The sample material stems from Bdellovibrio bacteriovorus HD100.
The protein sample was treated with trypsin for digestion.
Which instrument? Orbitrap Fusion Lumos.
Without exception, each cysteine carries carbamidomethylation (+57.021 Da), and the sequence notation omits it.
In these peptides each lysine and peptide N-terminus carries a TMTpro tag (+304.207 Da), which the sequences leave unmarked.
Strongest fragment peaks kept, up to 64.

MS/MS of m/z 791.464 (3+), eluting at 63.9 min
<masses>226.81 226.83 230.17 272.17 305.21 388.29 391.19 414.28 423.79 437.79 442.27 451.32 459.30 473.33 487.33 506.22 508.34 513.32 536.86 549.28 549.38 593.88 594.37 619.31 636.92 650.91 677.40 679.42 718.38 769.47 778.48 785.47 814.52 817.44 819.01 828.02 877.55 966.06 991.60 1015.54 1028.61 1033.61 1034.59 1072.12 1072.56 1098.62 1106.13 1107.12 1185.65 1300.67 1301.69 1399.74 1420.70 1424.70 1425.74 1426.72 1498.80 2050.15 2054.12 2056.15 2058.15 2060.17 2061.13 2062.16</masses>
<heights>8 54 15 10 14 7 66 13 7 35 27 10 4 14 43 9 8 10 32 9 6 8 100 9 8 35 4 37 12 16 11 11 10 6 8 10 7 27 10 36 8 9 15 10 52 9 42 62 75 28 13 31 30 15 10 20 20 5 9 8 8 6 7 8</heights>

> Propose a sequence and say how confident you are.
HKVVDLGPTVVLDSER
Match confidence: 0.99
Could also be: none in contention

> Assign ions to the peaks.
391.19 y(3), 506.22 y(4), 619.31 y(5), 718.38 y(6), 817.44 y(7), 1015.54 y(9), 1072.56 y(10), 1185.65 y(11), 1300.67 y(12), 1399.74 y(13), 1498.80 y(14), 966.06 y(15) 2+, 442.27 b(1), 437.79 b(2) 2+, 487.33 b(3) 2+, 536.86 b(4) 2+, 594.37 b(5) 2+, 650.91 b(6) 2+, 679.42 b(7) 2+, 778.48 b(9) 2+, 828.02 b(10) 2+, 877.55 b(11) 2+, 991.60 b(13) 2+, 769.47 b(9)-H2O 2+, 819.01 b(10)-H2O 2+, 414.28 a(1), 785.47 parent-H2O 3+, 305.21 tag ion

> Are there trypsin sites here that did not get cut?
The peptide has 1, after K2.

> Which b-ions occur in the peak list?
b1, b2, b3, b4, b5, b6, b7, b9, b10, b11 and b13.

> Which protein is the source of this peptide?
NADH dehydrogenase I chain G (nuoG, Q6MIR8), residues 109 to 124.